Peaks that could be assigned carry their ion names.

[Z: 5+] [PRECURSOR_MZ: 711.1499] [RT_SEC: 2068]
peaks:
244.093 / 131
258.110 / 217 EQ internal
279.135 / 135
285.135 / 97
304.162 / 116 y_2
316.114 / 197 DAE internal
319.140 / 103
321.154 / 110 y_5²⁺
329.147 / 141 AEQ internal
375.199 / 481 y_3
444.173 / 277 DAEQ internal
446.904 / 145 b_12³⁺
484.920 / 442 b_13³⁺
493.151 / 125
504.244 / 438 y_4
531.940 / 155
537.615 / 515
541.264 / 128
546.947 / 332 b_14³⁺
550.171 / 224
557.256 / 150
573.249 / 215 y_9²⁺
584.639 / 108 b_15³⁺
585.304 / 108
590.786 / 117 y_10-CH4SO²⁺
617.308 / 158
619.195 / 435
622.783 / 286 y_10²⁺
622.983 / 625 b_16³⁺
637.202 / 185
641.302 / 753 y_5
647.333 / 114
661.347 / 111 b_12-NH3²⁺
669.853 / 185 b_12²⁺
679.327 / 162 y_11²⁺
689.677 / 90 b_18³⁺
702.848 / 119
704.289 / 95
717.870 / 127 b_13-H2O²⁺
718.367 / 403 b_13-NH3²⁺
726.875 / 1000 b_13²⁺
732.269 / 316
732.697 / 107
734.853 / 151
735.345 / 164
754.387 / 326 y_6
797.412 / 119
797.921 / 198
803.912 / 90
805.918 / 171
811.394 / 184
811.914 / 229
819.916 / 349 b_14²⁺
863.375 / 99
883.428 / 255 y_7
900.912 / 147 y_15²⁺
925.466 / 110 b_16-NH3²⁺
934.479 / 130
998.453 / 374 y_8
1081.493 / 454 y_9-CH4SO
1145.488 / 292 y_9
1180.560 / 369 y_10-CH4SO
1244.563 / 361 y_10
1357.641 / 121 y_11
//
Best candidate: EARGRRDGQALQNWLDAEQIVM[Oxidation]DEIHEARE
Conf.: 0.99
Modified residues: oxidation on M22; Elemental formula: C147H235N49O52S; Theoretical neutral mass: 3550.6971 Da; Share of listed intensity explained: 67%; Protein's organism: Nitrospira moscoviensis

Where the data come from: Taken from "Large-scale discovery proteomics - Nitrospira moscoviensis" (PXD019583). The sample was prepared from Nitrospira moscoviensis. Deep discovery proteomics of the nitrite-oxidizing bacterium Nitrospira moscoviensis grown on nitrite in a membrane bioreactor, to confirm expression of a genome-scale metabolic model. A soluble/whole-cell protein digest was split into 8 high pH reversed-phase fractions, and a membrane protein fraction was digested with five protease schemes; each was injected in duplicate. Recorded for this sample: strain: M-1; genome: NZ_CP011801.1; material: cells; medium: NOB mineral salts medium with nitrite; setting: membrane bioreactor, steady state; extract: membrane protein fraction (DDM solubilised). Proteins were cut into peptides with chymotrypsin. What were the spectra measured on? Q Exactive.